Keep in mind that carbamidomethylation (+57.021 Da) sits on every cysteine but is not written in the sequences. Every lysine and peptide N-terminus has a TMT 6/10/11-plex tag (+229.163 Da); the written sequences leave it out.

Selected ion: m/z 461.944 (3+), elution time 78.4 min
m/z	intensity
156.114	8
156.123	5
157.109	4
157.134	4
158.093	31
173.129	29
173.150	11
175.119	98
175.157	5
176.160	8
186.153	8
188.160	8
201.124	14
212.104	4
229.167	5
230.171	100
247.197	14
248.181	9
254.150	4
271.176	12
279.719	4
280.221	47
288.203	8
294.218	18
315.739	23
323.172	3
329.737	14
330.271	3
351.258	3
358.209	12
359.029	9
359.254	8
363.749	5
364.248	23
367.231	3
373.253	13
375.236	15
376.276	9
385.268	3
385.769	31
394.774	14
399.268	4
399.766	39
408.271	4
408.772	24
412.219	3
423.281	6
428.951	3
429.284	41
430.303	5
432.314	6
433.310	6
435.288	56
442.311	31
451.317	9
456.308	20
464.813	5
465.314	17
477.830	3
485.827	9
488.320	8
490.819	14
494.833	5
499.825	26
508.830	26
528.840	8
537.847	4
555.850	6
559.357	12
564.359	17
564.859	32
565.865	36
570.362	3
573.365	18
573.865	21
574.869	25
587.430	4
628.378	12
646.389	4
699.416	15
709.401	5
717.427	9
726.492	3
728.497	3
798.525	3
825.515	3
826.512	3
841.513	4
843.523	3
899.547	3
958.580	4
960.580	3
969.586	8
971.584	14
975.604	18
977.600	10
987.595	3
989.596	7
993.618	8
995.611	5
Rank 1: KAS(ph)AISIR
P(correct): 99%
Calculated monoisotopic mass: 1382.8052 Da
Share of listed intensity explained: 38%
Cleavages seen: 7 of 7
Protein's organism: Mus musculus
Measured neutral mass: 1382.810 Da
Residues the ladder does not order: none
Interpreted peaks: [(157.109, "y1-18"), (158.093, "y1-17"), (175.119, "y1"), (230.171, "whole tag"), (271.176, "y2-17"), (288.203, "y2"), (294.218, "b1(2+)"), (329.737, "b2(2+)"), (358.209, "y3-17"), (364.248, "b3-98(2+)"), (375.236, "y3"), (399.766, "b4-98(2+)"), (429.284, "precursor-98(3+)"), (456.308, "b5-98(2+)"), (488.320, "y4"), (499.825, "b6-98(2+)"), (559.357, "y5"), (587.430, "b1"), (628.378, "y6-98"), (699.416, "y7-98"), (798.525, "b4-98")]

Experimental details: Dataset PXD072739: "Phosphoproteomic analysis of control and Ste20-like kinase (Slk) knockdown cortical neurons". Source species: Mus musculus. The sample: material: cultured cortical neurons; time: 14-15 days in vitro; medium: Basal Medium Eagle with B-27, FBS, glucose, L-glutamine; extract: phosphopeptide enrichment; mixed conditions: control vector (channels 126-128C) and Slk knockdown shRNA (channels 129N-131). The digestion used trypsin. Data were collected with HCD fragmentation on Q Exactive.